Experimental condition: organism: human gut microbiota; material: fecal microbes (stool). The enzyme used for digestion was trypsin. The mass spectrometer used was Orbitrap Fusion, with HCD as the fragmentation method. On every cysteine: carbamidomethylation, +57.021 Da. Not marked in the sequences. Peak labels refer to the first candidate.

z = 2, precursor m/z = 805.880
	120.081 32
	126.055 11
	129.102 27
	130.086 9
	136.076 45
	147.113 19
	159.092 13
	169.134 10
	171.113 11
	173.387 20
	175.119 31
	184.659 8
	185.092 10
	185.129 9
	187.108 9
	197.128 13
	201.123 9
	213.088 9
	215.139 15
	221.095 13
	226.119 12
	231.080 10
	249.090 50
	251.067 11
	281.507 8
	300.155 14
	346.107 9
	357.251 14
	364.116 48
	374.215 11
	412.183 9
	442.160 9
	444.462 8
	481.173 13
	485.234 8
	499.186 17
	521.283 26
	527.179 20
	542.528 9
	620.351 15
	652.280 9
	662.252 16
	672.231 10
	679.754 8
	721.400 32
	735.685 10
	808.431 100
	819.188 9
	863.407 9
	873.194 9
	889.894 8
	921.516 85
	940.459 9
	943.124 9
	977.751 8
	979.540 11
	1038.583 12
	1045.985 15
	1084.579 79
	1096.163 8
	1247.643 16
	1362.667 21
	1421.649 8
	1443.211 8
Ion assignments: 175.119 = y1+ +R | 374.215 = y3+ +QA | 521.283 = y4+ +F | 620.351 = y5+ +V | 721.400 = y6+ +T | 808.431 = y7+ +S | 921.516 = y8+ +I | 1084.579 = y9+ +Y | 1247.643 = y10+ +Y | 1362.667 = y11+ +D | 249.090 = b2+ +M(+15.99)T | 364.116 = b3+ +D | 527.179 = b4+ +Y | 185.092 = b2-CH4SO+ | 231.080 = b2-H2O+ | 346.107 = b3-H2O+ | 672.231 = b5-H2O+ | 221.095 = a2+ | 499.186 = a4+ | 201.123 = int. IS | 442.160 = int. DYY | 120.081 = immonium F | 136.076 = immonium Y
Peptide candidates:
1. M(+15.99)TDYYISTVFQAR [0.50]
2. M(+15.99)TDYYLSTVFQAR [0.50]
Leucine and isoleucine cannot be told apart here.
Measured neutral mass: 1609.745 Da